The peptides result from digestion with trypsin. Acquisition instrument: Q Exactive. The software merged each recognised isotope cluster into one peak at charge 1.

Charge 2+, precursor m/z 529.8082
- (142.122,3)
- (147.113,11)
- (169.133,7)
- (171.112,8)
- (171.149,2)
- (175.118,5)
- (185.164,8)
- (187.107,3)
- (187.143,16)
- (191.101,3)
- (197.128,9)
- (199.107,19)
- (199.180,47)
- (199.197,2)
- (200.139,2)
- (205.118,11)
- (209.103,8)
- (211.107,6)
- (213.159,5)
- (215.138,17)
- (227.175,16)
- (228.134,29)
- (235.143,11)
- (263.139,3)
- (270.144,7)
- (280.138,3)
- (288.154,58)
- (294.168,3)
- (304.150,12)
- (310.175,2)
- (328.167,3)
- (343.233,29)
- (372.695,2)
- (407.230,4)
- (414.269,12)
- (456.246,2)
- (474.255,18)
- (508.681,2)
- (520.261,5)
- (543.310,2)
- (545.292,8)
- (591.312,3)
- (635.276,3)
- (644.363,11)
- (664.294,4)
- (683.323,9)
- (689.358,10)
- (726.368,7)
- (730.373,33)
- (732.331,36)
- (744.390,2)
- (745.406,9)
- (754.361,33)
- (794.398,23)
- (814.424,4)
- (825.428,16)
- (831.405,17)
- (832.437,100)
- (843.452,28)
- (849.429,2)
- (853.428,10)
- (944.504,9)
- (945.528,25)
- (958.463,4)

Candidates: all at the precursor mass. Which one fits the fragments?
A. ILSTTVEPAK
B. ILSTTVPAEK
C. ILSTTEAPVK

C, i.e. ILSTTEAPVK. Matching the b and y ions to the spectrum gives 7 for A, 7 for B and 9 for C.

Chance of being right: 0.99
Interpreted peaks: {"147.113": "y1", "199.180": "a2", "227.175": "b2", "343.233": "y3", "414.269": "y4", "543.310": "y5", "644.363": "y6", "745.406": "y7", "814.424": "y8-H2O", "832.437": "y8", "945.528": "y9"}